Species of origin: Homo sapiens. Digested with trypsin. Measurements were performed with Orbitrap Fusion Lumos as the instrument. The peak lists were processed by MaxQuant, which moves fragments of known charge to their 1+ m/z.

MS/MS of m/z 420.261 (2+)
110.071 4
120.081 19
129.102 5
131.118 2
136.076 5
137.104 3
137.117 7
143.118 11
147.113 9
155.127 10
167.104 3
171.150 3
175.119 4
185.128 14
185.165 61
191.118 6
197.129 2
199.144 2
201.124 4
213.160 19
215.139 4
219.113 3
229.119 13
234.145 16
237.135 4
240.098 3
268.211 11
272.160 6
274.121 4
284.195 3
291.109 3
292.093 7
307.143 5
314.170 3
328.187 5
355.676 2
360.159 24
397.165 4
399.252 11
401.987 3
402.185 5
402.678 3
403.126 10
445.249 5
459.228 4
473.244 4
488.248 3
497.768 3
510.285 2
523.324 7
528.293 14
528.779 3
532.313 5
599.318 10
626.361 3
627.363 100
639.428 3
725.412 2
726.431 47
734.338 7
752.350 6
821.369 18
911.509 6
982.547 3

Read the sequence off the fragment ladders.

Taking the precursor at m/z 420.261 with its charge of 2+, we get a neutral mass of 838.507 Da.

Starting from water plus a proton (19.018), the y series reads from the C-terminus:
y1 155.127: +136.109 = K(+8.01)
y2 268.211: +113.084 = L/I
y3 399.252: +131.041 = M
y4 528.293: +129.041 = E
y5 627.363: +99.070 = V
y6 726.431: +99.068 = V
The whole peptide (MH+) lies 113.08 above the last y ion, matching L/I

Result: IVVEMIK[Label:13C(6)15N(2)], 838.508 Da (calculated). The ladders do not distinguish L from I.

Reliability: 99%
Annotated peaks: 627.36 (y5), 185.17 (a2), 726.43 (y6), 360.16 (int(VEM)), 213.16 (b2), 528.29 (y4), 229.12 (int(VE)), 268.21 (y2), 399.25 (y3), 155.13 (y1), 137.12 (y1-H2O), 328.19 (int(VVE)), 473.24 (int(VEMI)), 201.12 (int(VE-CO)), 459.23 (int(VVEM)), 171.15 (int(VV-CO)), 510.29 (y4-H2O), 199.14 (int(VV))